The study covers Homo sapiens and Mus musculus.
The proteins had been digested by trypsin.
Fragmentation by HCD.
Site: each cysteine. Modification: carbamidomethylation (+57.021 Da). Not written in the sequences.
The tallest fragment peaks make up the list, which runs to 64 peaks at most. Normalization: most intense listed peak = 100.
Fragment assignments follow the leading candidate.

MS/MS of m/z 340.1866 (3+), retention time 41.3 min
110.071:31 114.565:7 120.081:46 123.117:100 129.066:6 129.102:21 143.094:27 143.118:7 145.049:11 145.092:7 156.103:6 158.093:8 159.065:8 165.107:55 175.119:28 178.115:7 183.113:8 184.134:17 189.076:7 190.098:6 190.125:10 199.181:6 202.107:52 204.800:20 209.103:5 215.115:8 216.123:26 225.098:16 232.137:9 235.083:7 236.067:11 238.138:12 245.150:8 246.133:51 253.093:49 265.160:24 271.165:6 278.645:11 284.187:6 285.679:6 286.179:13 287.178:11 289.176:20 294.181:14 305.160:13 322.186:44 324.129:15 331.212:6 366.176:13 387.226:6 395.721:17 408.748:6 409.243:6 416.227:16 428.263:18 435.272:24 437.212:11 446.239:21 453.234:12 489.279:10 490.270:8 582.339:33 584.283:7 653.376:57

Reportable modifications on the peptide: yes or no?
None.

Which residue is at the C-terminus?
Arginine, written R.

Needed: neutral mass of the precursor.
The m/z less the proton mass (1.00728), all multiplied by 3, is 1017.538 Da.

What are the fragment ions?
175.119 y1, 322.186 y2, 435.272 y3, 582.339 y4, 653.376 y5, 395.721 y6++, 453.234 y7++, 366.176 b3, 437.212 b4, 584.283 b5, 158.093 y1-NH3, 305.160 y2-NH3, 324.129 internal DHA, 110.071 imm H, 120.081 imm F

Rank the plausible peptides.
LDHAFLFR (firm, 99%)

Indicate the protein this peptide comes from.
Calcium-dependent secretion activator 2 (CADPS2, Q86UW7, Homo sapiens), residues 641 to 648; the same sequence is also encoded elsewhere (other genes: 1).

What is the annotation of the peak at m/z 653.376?
m/z: 653.376 | Ion: y5 | Description: the last 5 residues (AFLFR), charge 1+

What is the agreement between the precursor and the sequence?
Calc. m/z 340.1871, error -1.6 ppm.